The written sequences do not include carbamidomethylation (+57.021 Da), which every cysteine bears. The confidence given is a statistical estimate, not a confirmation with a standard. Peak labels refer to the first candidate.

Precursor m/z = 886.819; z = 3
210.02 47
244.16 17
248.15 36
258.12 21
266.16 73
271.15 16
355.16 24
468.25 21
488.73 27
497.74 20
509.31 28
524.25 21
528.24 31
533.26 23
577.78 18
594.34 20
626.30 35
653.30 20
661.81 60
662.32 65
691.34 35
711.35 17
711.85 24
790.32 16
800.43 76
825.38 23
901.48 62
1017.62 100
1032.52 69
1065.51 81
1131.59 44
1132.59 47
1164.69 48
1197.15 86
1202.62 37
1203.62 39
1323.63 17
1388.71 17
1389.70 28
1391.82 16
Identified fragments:
244.16: y2
594.34: y5
1017.62: y9
509.31: y9^2+
1164.69: y10
1391.82: y12
1197.15: y21^2+
266.16: b2
528.24: b9^2+
577.78: b10^2+
691.34: b12^2+
248.15: b2-18
Candidate peptides:
* HKPAFTEEDVLNIFPVVKHVNPK - 90%
PTMs: none; Formula: C124H192N32O33; Bond coverage: 9 of 22; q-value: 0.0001

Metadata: The study covers Homo sapiens and Mus musculus. Enzyme: trypsin. The measurements were made on Q Exactive.